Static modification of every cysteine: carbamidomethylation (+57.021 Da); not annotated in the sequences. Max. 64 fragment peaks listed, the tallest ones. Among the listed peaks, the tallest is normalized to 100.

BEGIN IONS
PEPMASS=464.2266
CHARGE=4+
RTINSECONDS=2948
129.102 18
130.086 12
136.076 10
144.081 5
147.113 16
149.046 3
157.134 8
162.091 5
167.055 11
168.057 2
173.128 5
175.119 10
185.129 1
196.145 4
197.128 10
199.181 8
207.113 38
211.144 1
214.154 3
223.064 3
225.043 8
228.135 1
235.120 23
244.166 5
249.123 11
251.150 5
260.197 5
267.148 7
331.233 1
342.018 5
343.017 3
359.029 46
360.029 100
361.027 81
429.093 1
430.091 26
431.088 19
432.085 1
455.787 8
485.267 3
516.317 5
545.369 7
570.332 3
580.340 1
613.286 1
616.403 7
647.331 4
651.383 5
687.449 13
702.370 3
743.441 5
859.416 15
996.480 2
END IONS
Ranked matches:
  SFFEPHLHPDNGESLK (0.90)
Modified residues: none
Elemental formula: C84H120N22O26
Theoretical neutral mass: 1852.8744 Da
Intensity explained: 19%
Backbone bonds with an ion: 6 of 15
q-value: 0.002
Peak annotations: 207.113 is a(2)+, 129.102 is y(1)-H2O+, 147.113 is y(1)+, 859.416 is y(8)+, 130.086 is y(1)-NH3+, 267.148 is y(5)++, 260.197 is y(2)+, 647.331 is y(6)+, 996.480 is y(9)+

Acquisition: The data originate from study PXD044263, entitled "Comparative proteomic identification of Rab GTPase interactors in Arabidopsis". Biological source: Arabidopsis thaliana. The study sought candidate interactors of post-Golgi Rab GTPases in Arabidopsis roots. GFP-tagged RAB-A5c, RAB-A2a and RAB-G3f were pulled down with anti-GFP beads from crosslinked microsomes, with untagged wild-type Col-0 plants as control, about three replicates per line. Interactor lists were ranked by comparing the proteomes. Recorded for this sample: strain: Col-0; material: roots; treatment: naphthyl acetic acid; dose: 5 µM; time: 3 days after treatment (17 days growth); medium: 0.3x Murashige and Skoog, 1% sucrose, liquid; extract: anti-GFP co-immunoprecipitation of crosslinked microsomes. Protein digestion was performed with trypsin. Source instrument: Q Exactive.